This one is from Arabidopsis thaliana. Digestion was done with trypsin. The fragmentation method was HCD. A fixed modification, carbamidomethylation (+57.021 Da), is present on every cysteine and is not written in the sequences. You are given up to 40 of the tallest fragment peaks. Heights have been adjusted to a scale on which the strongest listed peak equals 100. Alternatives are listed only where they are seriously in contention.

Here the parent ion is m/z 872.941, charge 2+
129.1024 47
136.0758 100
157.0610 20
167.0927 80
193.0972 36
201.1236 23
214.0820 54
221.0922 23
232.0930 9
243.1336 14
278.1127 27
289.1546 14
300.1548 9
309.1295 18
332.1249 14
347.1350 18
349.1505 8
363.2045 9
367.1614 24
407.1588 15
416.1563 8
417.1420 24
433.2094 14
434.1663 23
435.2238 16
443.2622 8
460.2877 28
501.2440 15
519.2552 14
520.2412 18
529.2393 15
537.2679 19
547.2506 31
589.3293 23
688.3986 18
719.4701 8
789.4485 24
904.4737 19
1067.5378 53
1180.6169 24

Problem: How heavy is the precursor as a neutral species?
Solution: 1743.867 Da, where the mass equals 2 times (m/z − 1.00728).

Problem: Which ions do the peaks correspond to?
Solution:
129.1024 → y1-18
136.0758 → immonium Y
157.0610 → b2-18
193.0972 → internal GY-28
201.1236 → internal TV
214.0820 → b3-18
221.0922 → internal GY
232.0930 → b3
278.1127 → internal GYG
434.1663 → b5-18
443.2622 → y4-17
460.2877 → y4
547.2506 → b6-18
589.3293 → y5
688.3986 → y6
789.4485 → y7
904.4737 → y8
1067.5378 → y9
1180.6169 → y10

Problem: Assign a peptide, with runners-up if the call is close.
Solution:
1. SSGYGLIYDTVENAKK (high, 99%)

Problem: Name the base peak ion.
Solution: Peak m/z 136.0758 -> immonium Y: the immonium ion of tyrosine.